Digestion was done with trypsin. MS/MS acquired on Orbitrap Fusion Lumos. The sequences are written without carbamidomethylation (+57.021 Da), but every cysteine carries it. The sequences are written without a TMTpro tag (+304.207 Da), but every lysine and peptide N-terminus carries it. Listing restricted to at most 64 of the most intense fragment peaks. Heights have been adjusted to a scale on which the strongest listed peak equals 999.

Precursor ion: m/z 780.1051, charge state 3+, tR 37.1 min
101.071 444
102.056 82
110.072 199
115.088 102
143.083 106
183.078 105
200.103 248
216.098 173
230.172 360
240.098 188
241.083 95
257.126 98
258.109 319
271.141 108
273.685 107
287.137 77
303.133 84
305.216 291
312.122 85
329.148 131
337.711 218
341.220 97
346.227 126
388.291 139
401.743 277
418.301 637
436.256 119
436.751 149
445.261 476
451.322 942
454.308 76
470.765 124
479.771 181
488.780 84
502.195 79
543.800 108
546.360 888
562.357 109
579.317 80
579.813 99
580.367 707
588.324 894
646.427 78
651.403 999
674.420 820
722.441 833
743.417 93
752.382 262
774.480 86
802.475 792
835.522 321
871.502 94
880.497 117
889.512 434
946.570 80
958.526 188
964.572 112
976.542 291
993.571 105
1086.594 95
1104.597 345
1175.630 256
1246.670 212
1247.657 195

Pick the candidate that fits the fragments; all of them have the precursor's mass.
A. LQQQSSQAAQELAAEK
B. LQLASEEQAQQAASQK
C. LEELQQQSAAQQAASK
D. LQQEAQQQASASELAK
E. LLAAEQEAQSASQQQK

Candidate A: LQQQSSQAAQELAAEK. The matched b and y ions number 15 for A, 4 for B, 2 for C, 4 for D and 3 for E.

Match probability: 99%
Fragment assignments: 451.32: y1, 580.37: y2, 651.40: y3, 722.44: y4, 835.52: y5, 964.57: y6, 418.30: b1, 546.36: b2, 674.42: b3, 802.48: b4, 889.51: b5, 976.54: b6, 1104.60: b7, 1175.63: b8, 1246.67: b9, 562.36: y2-H2O, 946.57: y6-H2O, 871.50: b5-H2O, 958.53: b6-H2O, 1086.59: b7-H2O, 646.43: a3, 774.48: a4, 115.09: internal-AA-CO, 143.08: internal-AA, 200.10: internal-QA, 216.10: internal-QS, 240.10: internal-QE-H2O, 257.13: internal-QQ, 258.11: internal-QE, 271.14: internal-QAA, 287.14: internal-SQA, 303.13: internal-QSS, 329.15: internal-AQE, 101.07: imm. Q, 102.06: imm. E, 305.22: tag ion